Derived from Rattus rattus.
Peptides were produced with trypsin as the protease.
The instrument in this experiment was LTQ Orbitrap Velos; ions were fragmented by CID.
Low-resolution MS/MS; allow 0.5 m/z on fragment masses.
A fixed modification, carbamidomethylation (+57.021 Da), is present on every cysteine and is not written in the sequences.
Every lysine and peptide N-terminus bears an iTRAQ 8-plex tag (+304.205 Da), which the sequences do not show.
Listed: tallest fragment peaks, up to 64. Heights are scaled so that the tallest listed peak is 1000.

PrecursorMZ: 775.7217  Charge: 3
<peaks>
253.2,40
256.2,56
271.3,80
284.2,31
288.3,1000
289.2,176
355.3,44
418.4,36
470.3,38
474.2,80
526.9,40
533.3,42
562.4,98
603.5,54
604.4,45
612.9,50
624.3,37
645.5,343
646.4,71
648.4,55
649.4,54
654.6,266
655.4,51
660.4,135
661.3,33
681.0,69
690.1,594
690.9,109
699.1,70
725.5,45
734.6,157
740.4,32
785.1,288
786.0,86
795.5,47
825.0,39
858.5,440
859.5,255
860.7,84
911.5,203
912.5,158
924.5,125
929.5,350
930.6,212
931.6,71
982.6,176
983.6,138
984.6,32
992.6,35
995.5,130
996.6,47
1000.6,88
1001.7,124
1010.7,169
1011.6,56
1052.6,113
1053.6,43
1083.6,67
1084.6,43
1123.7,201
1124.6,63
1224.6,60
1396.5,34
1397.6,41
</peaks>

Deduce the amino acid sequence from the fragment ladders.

For the precursor at m/z 775.7217 in charge state 3+, the neutral mass is 2324.143 Da.

We read the y series from the C-terminus, starting from water plus a proton (19.018):
y2 288.3: +269.3 = maybe L/I + R; order not shown
y? 474.2: +185.9 = maybe W, or A + D, or E + G, or S + V; order not shown
y? 660.4: +186.2 = maybe W, or A + D, or E + G, or S + V; order not shown
y? 858.5: +198.1 = maybe P + T, or V + V; order not shown
y? 929.5: +71.0 = A
y? 1000.6: +71.1 = A
MH+ minus the last y ion: 1324.6 = residues not identified by this step

b ladder, read from the N-terminal end, beginning with a proton (1.007):
b1 418.4: +417.4 = L/I with the terminal +304.21
b2 533.3: +114.9 = D
b3 648.4: +115.1 = D
b4 795.5: +147.1 = F
b5 924.5: +129.0 = E
b6 995.5: +71.0 = A
b7 1052.6: +57.1 = G
b8 1123.7: +71.1 = A
b9 1224.6: +100.9 = T

b 1224.6 plus y 1000.6 differs from the neutral mass plus two protons by 101.0 = T

So far the sequence reads LDDFEAGATTAA(198.1 Da)(186.2 Da)(185.9 Da)(269.3 Da), with masses in place of the unread parts. I and L are not distinguished.

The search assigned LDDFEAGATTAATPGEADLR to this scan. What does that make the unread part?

The gap of 198.1 is TP, calculated 198.100.
The gap of 186.2 is GE, calculated 186.064.
The gap of 185.9 is AD, calculated 186.064.
The gap of 269.3 is LR, calculated 269.185.
Total: 2324.144 Da calculated, 2324.143 Da from the precursor.

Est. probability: 99%
Fragment assignments:
271.3,y2-NH3
288.3,y2
418.4,b1
474.2,y4
533.3,b2
562.4,b8++
648.4,b3
654.6,b10-H2O++
660.4,y6
661.3,y6 iso1
690.1,b11-H2O++
699.1,b11++
725.5,b12-H2O++
734.6,b12++
740.4,y7-NH3
785.1,b13++
795.5,b4
858.5,y8
859.5,y8 iso1
911.5,y9-H2O
924.5,b5
929.5,y9
930.6,y9 iso1
995.5,b6
996.6,b6 iso1
1000.6,y10
1010.7,b18-H2O++
1052.6,b7
1053.6,b7 iso1
1083.6,y11-H2O
1084.6,y11-H2O iso1
1123.7,b8
1124.6,b8 iso1
1224.6,b9